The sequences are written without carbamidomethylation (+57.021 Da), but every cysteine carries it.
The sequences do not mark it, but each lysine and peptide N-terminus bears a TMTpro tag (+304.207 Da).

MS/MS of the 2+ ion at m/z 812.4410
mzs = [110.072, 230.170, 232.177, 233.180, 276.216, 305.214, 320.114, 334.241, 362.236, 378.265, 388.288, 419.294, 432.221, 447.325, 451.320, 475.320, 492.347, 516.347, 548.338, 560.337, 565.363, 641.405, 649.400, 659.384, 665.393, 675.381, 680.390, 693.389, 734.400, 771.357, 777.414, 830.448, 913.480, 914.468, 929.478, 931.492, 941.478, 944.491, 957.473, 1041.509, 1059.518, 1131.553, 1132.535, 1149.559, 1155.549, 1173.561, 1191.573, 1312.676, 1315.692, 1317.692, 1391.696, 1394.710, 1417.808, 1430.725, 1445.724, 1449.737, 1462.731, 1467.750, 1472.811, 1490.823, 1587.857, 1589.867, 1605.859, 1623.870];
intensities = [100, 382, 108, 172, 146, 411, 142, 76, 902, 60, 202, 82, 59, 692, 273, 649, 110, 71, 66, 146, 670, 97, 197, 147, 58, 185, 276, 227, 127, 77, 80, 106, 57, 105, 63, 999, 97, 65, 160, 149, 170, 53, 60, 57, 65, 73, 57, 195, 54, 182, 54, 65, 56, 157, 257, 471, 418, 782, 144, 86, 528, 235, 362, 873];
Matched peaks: 451.320 [y(1) +K]; 565.363 [y(2) +N]; 680.390 [y(3) +D]; 931.492 [y(5) +HN]; 1149.559 [y(6) +W(diox)]; 362.236 [b(1) +G]; 475.320 [b(2) +I]; 693.389 [b(3) +W(diox)]; 830.448 [b(4) +H]; 944.491 [b(5) +N]; 1059.518 [b(6) +D]; 1173.561 [b(7) +N]; 548.338 [y(2)-NH3]; 777.414 [y(4)-NH3]; 913.480 [y(5)-H2O]; 914.468 [y(5)-NH3]; 1131.553 [y(6)-H2O]; 1132.535 [y(6)-NH3]; 675.381 [b(3)-H2O]; 1041.509 [b(6)-H2O]; 1155.549 [b(7)-H2O]; 334.241 [a(1)]; 447.325 [a(2)]; 665.393 [a(3)]; 1623.870 [prec]; 110.072 [Imm-H]; 305.214 [whole tag]
Rank 1: GIW(diox)HNDNK
Probability: 0.90
Chemical formula: C59[13C]14H112N16[15N]4O21
Bonds covered: 7 of 7
Source protein: Creatine kinase M-type (CKM, A0A9F2QYM1)
Measured neutral mass: 1622.867 Da

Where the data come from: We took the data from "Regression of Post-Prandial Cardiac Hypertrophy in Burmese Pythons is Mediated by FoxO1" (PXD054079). Material from Python bivittatus was analysed. Sample conditions: material: heart ventricle tissue; mixed: pooled feeding timepoints (TMT multiplex). Proteolysis was carried out with trypsin. Instrument: Q Exactive HF-X. Note that fragments of known charge are reported as if singly charged.